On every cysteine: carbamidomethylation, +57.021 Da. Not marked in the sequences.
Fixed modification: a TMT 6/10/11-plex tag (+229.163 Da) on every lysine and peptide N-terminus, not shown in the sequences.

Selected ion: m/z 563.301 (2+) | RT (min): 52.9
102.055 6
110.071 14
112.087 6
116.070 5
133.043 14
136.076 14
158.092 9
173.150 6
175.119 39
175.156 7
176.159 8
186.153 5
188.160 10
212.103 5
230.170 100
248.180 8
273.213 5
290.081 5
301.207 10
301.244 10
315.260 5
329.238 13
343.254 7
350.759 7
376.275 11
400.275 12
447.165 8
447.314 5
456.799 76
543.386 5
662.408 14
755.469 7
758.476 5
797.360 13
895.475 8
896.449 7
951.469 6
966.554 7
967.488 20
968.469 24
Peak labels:
175.119  y1
797.360  y6
329.238  b1
400.275  b2
662.408  b4
158.092  y1-NH3
447.165  y3-NH3
301.244  a1
102.055  immonium E
112.087  immonium R-NH3
133.043  immonium C(cam)
136.076  immonium Y
230.170  intact tag
Sequences that fit:
1. VAYVCER: 0.98
Elemental formula: C46[13C]4H81N12[15N]O14S | Monoisotopic mass: 1124.5851 Da | Share of listed intensity explained: 47% | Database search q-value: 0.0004 | From protein: Coagulation factor XIII B chain (F13B, Q2TBQ1) | Location: 360-366 | Species: Bos taurus | Order not fixed by the main ion series: Y3-V4, C5-E6

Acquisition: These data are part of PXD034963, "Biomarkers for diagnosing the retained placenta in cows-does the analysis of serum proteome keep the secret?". The sample under study is from Bos taurus. Sample details: material: serum; time: 12-24 h after calving; mixed groups: retained placenta and physiologic puerperium samples plus pooled internal standard. Cleavage enzyme: trypsin. The instrument used was Q Exactive.